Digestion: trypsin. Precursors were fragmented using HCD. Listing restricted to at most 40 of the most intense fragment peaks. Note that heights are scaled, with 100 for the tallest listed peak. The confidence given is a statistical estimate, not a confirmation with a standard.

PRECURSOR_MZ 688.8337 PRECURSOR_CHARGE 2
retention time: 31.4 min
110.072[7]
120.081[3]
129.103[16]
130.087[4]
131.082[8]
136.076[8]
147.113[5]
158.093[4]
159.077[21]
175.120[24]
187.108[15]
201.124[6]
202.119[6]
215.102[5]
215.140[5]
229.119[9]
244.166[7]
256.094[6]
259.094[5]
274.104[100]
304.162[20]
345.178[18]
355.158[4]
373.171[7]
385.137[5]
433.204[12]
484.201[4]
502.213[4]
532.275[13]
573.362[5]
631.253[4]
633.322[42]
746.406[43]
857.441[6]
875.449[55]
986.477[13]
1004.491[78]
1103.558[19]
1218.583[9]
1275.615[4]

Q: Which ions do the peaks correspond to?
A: y1 at 175.120, y2 at 304.162, y3 at 433.204, y4 at 532.275, y5 at 633.322, y6 at 746.406, y7 at 875.449, y8 at 1004.491, y9 at 1103.558, y10 at 1218.583, y11 at 1275.615, b2 at 159.077, b3 at 274.104, b4 at 373.171, b5 at 502.213, b6 at 631.253, y1-17 at 158.093, y7-18 at 857.441, y8-18 at 986.477, b3-18 at 256.094, b4-18 at 355.158, b5-18 at 484.201, a2 at 131.082, a4 at 345.178, internal-DV-28 at 187.108, internal-TV at 201.124, internal-DV at 215.102, internal-LT at 215.140, internal-VE at 229.119, internal-EE at 259.094

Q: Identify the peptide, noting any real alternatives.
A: TGDVEELTVEER
Chance of being right: 0.99
Next best: -

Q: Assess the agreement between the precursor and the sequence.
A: Calculated m/z 688.8306 implies an error of +4.5 ppm.

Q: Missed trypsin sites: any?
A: Missed sites: 0.

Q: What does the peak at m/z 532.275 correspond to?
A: The signal at m/z 532.275 is annotated y4: the last 4 residues (VEER), charge 1+.